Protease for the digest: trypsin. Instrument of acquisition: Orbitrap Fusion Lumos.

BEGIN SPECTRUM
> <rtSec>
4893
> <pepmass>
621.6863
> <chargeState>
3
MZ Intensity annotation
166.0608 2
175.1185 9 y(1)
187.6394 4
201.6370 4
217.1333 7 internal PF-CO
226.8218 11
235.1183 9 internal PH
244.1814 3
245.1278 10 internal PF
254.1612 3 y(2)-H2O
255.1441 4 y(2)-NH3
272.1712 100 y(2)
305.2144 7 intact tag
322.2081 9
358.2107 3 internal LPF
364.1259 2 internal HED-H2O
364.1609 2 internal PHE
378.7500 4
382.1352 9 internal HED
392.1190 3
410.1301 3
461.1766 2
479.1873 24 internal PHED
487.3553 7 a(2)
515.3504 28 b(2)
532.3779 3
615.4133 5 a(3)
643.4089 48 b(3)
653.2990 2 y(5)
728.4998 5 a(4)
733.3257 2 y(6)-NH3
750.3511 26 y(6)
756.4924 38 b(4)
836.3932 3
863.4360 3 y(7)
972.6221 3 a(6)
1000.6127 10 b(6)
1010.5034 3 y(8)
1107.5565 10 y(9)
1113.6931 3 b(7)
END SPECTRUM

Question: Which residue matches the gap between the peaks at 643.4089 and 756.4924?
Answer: A residue mass of 113.0841, that of leucine or isoleucine (L/I), matches the observed gap of 113.0835.

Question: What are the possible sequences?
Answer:
#1 [TMTpro]-PIQLPFIPHEDPR (confidence 0.99)

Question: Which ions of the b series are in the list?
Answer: b2, b3, b4, b6 and b7.